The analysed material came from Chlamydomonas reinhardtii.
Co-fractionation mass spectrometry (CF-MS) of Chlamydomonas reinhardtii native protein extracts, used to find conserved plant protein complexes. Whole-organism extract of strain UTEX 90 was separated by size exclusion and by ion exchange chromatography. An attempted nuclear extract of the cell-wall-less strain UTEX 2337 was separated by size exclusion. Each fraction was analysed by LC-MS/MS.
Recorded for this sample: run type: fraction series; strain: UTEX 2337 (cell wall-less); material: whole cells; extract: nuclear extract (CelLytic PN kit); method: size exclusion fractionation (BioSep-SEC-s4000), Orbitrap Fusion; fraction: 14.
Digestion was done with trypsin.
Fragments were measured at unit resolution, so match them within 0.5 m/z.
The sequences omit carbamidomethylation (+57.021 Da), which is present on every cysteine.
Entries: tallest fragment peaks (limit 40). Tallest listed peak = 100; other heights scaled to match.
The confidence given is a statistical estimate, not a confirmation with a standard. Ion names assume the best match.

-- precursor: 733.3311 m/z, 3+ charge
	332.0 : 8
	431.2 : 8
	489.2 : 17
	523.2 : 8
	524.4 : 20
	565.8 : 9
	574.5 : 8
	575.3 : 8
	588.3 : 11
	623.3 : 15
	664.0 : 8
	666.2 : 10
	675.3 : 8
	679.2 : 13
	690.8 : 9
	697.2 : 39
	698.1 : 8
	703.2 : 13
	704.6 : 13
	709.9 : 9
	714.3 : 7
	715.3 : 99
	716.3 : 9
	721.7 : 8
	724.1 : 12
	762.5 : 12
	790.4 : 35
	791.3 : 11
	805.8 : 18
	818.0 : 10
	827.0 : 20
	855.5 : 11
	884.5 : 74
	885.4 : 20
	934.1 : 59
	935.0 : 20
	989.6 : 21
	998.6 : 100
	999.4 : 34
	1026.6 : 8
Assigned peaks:
y5	489.2
y6 +V	588.3
y7 +D	703.2
y8 +S	790.4
y14^2	762.5
y15^2 +E	827.0
y16^2 +D	884.5
y17^2 +V	934.1
y18^2 +E	998.6
y18^3	666.2
y19^3 +M	709.9
b3 +AME	332.0
b4 +V	431.2
b6 +DE	675.3
b10^2	565.8
b11^2 +D	623.3
b12^2 +Y	704.6
b14^2 +SD	805.8
b15^2 +V	855.5
b19^2	1026.6
y15-H2O^2	818.0
y18-H2O^2	989.6
y8 isotope	791.3
Best match: AMEVDEKPTEDYSDVGGLDK
Confidence in the match: 99%
Modifications: none; Mass error: -0.8 ppm; Bonds covered: 13 of 19; Protein's organism: Chlamydomonas reinhardtii; Neutral mass: 2196.971 Da